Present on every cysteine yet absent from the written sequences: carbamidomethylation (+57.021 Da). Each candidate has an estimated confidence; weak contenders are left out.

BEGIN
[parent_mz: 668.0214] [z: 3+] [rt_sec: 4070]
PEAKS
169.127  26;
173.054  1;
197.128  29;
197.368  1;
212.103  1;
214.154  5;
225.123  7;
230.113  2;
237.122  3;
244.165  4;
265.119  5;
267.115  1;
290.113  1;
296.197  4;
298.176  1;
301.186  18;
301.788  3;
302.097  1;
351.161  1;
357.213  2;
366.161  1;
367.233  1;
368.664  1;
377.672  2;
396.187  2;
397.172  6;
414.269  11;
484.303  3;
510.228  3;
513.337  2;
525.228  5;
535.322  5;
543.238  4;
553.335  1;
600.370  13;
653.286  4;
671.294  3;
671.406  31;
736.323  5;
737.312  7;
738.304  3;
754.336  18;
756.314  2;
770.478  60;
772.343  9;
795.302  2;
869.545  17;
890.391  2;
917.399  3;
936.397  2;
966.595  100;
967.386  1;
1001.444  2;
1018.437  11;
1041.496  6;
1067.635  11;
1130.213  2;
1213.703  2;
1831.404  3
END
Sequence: QLGDEQTYTPVVASVIGPK (0.99)
Elemental formula: C89H144N22O30 | Monoisotopic mass: 2001.0419 Da | Error: +0.2 ppm | Backbone bonds with an ion: 13 of 18 | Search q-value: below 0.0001 | From protein: Amidase domain-containing protein (SMACR_06652, A0A8S8ZT50) | Order not shown by the fragments: Q1-E5, P18-K19
Matched peaks:
y10: 966.595
y8: 770.478
y7: 671.406
int PV: 197.128
b7-H2O: 754.336
y3: 301.186
y9: 869.545
y6: 600.370
y11: 1067.635
b9-H2O: 1018.437
y4: 414.269
b7: 772.343
b2-NH3: 225.123
b4-NH3: 397.172
a2: 214.154
int TY: 265.119
b5-H2O: 525.228
int PVV: 296.197
b5: 543.238
y2: 244.165
b6-H2O: 653.286
b6: 671.294
b8-H2O: 917.399
int TY-CO: 237.122
y5: 513.337
int QT: 230.113
int VVAS: 357.213
b4-H2O: 396.187
int PVVASV: 553.335
int GDE: 302.097
int TPV: 298.176
int QT-H2O: 212.103
int GD: 173.054
int PVVA: 367.233

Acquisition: This sample is of Sordaria macrospora origin. Experimental condition: strain: R19027 (wild type); genotype: wild type; genome: PRJNA391581; material: mycelium; time: 7 days; medium: BMM liquid medium; method: trypsin digestion, pH 8. Proteolysis: trypsin.